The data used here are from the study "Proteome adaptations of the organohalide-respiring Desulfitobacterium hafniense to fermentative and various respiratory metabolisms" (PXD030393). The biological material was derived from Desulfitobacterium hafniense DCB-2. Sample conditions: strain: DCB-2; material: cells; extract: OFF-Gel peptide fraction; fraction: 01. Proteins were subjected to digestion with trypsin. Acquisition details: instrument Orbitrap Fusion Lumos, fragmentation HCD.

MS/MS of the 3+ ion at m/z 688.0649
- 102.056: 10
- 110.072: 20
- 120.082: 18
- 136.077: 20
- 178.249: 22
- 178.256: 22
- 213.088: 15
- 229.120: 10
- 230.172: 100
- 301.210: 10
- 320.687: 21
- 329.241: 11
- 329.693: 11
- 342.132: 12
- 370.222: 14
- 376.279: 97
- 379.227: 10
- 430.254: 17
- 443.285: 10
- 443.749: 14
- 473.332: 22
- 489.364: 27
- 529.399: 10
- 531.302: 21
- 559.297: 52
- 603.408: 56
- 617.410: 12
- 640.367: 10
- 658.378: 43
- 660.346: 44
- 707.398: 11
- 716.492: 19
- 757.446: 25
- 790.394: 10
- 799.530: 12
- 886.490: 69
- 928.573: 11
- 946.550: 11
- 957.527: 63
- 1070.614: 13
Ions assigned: 230.172: tag ion, 376.279: y1, 886.490: b6, 957.527: b7, 603.408: y3, 658.378: b4, 489.364: y2, 757.446: b5, 716.492: y4, 1070.614: b8, 799.530: y5-CH4SO, 329.241: b1, 928.573: y6-CH4SO, 102.056: E immonium, 443.285: b2, 229.120: internal-VE, 640.367: b4-H2O
Peptide matches: {"[TMT6plex]-VNNTVEAIEM[Oxidation]INIK[TMT6plex]": "very high"}
Chemical formula: C84[13C]8H158N20[15N]2O28S
Intensity explained: 58%
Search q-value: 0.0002
From protein: Methyl-accepting chemotaxis sensory transducer with Cache sensor (Dhaf_3311, B8G2H9)
Taxon: Desulfitobacterium hafniense